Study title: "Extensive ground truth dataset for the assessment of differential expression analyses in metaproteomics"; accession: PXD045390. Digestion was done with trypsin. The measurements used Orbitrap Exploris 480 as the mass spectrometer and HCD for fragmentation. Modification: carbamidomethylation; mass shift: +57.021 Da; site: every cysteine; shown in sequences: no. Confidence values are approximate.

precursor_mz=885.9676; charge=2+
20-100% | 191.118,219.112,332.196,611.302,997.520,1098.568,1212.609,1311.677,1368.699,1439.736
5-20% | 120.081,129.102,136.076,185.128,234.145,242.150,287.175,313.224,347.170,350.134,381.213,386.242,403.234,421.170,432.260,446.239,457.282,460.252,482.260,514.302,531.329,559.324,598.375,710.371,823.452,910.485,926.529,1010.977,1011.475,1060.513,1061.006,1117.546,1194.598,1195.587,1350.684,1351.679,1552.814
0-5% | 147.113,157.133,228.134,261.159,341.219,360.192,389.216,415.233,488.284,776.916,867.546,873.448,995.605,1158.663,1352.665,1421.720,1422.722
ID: AFLAGVNTSSLVETFSK - 0.99
Modified residues: none
Chemical formula: C80H127N19O26
Error: +0.4 ppm
Share of listed intensity explained: 81%
Ion assignments: 120.08 (F immonium), 129.10 (y1-H2O), 147.11 (y1), 157.13 (int LA-CO), 185.13 (int LA), 191.12 (a2), 219.11 (b2), 228.13 (int AGV), 234.15 (y2), 242.15 (int LAG), 261.16 (int FL), 332.20 (b3), 341.22 (int LAGV), 381.21 (y3), 389.22 (int FLAG), 403.23 (b4), 432.26 (a5), 460.25 (b5), 482.26 (y4), 531.33 (a6), 559.32 (b6), 611.30 (y5), 710.37 (y6), 776.92 (y15^2), 823.45 (y7), 910.49 (y8), 997.52 (y9), 1098.57 (y10), 1194.60 (y11-H2O), 1195.59 (y11-NH3), 1212.61 (y11), 1311.68 (y12), 1350.68 (y13-H2O), 1351.68 (y13-NH3), 1368.70 (y13), 1421.72 (y14-H2O), 1422.72 (y14-NH3), 1439.74 (y14), 1552.81 (y15)